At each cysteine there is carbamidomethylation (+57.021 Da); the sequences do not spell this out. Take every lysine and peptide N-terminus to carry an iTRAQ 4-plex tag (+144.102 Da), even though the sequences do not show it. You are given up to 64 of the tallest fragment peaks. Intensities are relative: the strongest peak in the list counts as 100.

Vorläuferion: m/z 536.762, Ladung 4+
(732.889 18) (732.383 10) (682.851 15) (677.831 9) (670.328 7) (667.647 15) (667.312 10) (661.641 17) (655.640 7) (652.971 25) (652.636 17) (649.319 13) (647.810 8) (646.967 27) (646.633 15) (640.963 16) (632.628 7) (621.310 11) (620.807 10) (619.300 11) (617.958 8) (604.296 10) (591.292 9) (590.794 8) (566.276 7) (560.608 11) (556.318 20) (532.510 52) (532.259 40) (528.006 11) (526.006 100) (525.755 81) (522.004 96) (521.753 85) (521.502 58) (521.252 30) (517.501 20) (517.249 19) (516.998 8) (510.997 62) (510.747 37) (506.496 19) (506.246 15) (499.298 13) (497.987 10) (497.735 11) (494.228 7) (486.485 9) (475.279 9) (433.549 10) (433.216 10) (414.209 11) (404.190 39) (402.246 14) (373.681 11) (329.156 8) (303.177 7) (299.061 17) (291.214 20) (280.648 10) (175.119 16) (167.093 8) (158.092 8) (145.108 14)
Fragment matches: none
Match: unknown
Neutral mass: 2143.019 Da

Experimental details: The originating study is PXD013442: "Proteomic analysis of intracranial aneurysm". The sample under study is from Homo sapiens. Experimental condition: material: brain vessel tissue; groups in itraq mix: control and three intracranial aneurysm subgroups (pooled). The digestion used trypsin. Recorded with HCD fragmentation (instrument: LTQ Orbitrap).